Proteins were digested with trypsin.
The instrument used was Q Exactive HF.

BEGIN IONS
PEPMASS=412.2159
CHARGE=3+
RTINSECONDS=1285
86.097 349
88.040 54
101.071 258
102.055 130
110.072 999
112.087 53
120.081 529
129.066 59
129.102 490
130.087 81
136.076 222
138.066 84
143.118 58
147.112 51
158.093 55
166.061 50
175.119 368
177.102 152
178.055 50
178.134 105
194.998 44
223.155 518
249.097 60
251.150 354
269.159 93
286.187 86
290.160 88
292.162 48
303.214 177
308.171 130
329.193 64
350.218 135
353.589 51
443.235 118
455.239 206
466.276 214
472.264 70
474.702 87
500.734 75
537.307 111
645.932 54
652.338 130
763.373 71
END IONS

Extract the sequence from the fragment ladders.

The precursor at m/z 412.2159, charge 3+, has a neutral mass of 1233.626 Da.

From the C-terminus, the y series, with water plus one proton (19.018) as its origin:
y1 175.119: +156.101 = R
y2 303.214: +128.095 = K
y3 466.276: +163.062 = Y
y4 537.307: +71.031 = A
y5 652.338: +115.031 = D
From the last y ion up to MH+: 582.30 = an unresolved gap

The b-ion series, read from the N-terminus, with a start of 1.007 (one proton):
b2 251.150: +250.143 = tentatively H + L/I, order unknown
b3 308.171: +57.021 = G
b4 455.239: +147.068 = F

Given the precursor mass, the b ion at 455.239 and the y ion at 652.338 break bonds that are 128.06 apart: Q

Putting the steps together: [250.143 Da]GFQDAYKR. This is not a full sequence.

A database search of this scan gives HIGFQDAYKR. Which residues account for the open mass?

250.143: HI, 250.143 by calculation
The peptide's calculated mass is 1233.625 Da.

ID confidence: very high, 99%
Peak identities: {"86.097": "Imm-L/I", "88.040": "Imm-D", "101.071": "Imm-Q", "110.072": "Imm-H", "112.087": "Imm-R-17", "120.081": "Imm-F", "136.076": "Imm-Y", "158.093": "y1-17", "175.119": "y1", "223.155": "a2", "251.150": "b2", "269.159": "y4^2+", "286.187": "y2-17", "290.160": "b3-18", "303.214": "y2", "308.171": "b3", "455.239": "b4", "466.276": "y3", "537.307": "y4", "652.338": "y5", "763.373": "y6-17"}